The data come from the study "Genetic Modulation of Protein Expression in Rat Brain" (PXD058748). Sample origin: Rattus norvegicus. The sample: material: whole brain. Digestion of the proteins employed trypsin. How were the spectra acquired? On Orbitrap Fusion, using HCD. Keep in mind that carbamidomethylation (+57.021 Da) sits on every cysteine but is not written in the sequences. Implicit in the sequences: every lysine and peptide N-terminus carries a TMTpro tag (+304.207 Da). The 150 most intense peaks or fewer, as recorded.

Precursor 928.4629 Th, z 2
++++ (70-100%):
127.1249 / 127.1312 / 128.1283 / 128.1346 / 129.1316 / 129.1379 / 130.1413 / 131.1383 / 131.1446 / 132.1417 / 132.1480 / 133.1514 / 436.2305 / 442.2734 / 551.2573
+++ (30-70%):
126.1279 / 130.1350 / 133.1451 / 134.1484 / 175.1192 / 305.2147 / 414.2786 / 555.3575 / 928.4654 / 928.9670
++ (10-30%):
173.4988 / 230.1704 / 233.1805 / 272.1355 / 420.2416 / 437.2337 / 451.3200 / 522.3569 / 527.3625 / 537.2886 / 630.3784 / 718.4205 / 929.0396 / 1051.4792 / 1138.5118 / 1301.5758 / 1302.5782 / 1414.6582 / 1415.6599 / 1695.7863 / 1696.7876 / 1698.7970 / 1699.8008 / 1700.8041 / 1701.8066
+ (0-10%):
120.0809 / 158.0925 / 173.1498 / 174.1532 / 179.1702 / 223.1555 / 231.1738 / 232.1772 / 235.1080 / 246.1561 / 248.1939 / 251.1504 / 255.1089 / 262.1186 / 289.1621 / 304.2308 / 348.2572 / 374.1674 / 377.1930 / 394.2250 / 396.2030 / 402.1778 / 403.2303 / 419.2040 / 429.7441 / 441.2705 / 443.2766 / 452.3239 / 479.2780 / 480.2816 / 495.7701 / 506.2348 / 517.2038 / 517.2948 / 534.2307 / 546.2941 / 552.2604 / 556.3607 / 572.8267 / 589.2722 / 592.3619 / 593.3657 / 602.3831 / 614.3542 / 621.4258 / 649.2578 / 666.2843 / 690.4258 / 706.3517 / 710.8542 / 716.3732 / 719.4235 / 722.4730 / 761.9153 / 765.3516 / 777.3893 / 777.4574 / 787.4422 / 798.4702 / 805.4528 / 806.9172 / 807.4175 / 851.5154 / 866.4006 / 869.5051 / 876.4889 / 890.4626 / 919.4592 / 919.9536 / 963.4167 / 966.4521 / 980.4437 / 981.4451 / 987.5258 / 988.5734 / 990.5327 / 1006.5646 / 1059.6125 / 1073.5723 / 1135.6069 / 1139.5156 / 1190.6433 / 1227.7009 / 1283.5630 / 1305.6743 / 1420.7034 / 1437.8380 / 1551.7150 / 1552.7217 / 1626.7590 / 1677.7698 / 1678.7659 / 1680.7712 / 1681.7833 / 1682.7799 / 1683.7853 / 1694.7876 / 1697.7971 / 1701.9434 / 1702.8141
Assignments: y1 +R = 175.1192 | y2 +N = 289.1621 | y3 +F = 436.2305 | y4 +D = 551.2573 | y5 +D = 666.2843 | y6 +V = 765.3516 | y7 +T = 866.4006 | y8 +N = 980.4437 | y9 +A = 1051.4792 | y10 +S = 1138.5118 | y11 +Y = 1301.5758 | y12 +L = 1414.6582 | b1 +H = 442.2734 | b2 +L = 555.3575 | b3 +Y = 718.4205 | b4 +S = 805.4528 | b5 +A = 876.4889 | b6 +N = 990.5327 | b6^2+ = 495.7701 | b7^2+ +T = 546.2941 | b8 +V = 1190.6433 | b9 +D = 1305.6743 | b10 +D = 1420.7034 | b10^2+ = 710.8542 | y1-NH3 = 158.0925 | y2-NH3 = 272.1355 | y3-NH3 = 419.2040 | y4-NH3 = 534.2307 | y5-NH3 = 649.2578 | y8-NH3 = 963.4167 | y11-H2O = 1283.5630 | b4-H2O = 787.4422 | b7-H2O = 1073.5723 | b7-H2O^2+ = 537.2886 | a1 = 414.2786 | a2 = 527.3625 | a3 = 690.4258 | a4 = 777.4574 | parent-H2O^2+ = 919.4592 | parent-NH3^2+ = 919.9536 | parent^2+ = 928.4654 | int. FN = 262.1186 | int. SANT = 374.1674 | immonium F = 120.0809 | intact tag = 305.2147 | reporter = 126.1279 | reporter = 127.1249 | reporter = 127.1312 | reporter = 128.1283 | reporter = 128.1346 | reporter = 129.1316 | reporter = 129.1379 | reporter = 130.1350 | reporter = 130.1413 | reporter = 131.1383 | reporter = 131.1446 | reporter = 132.1417 | reporter = 132.1480 | reporter = 133.1451 | reporter = 133.1514 | reporter = 134.1484 | y3 iso1 = 437.2337 | b1 iso1 = 443.2766 | y4 iso1 = 552.2604 | b2 iso1 = 556.3607 | b3 iso1 = 719.4235 | parent^2+ iso1 = 928.9670 | y8 iso1 = 981.4451 | y10 iso1 = 1139.5156 | y11 iso1 = 1302.5782 | y12 iso1 = 1415.6599
Best match: HLYSANTVDDFNR (99%)
Elemental formula: C75[13C]7H123N21[15N]2O26; Calculated mass: 1854.9185 Da; Precursor mass error: -3.9 ppm; Matched intensity: 80%; From protein: A-type potassium channel modulatory protein DPP6 (Dpp6, P46101); Precursor neutral mass: 1854.911 Da; Stretches of unproven order: none